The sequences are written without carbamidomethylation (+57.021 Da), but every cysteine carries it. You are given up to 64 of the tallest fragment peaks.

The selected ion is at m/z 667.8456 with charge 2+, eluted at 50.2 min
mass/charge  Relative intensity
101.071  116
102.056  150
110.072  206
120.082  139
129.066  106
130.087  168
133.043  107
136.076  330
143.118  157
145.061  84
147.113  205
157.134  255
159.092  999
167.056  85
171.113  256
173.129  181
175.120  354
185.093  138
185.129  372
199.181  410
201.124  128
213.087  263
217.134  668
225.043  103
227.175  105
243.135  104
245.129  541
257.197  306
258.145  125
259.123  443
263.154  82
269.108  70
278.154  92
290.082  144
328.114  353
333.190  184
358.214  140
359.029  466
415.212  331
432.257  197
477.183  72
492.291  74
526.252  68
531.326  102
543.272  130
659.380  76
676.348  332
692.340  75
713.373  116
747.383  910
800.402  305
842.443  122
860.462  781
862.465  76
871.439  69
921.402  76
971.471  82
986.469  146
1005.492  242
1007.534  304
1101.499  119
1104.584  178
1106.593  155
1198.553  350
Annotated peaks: y1 = 175.120; y6 = 676.348; y7 = 747.383; y8 = 860.462; y9 = 1007.534; y10 = 1104.584; y8-H2O = 842.443; b2-H2O = 213.087; a1 = 102.056; internal PFI = 358.214; F immonium = 120.082
Best match: ETPFIASSPVMR (99%)
PTMs: none; Elemental formula: C59H95N15O18S; Cleavages seen: 6 of 11; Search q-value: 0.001; Residues the ladder does not order: E1-T2, S7-M11

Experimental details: Peptides were produced with trypsin as the protease. Instrument = Q Exactive.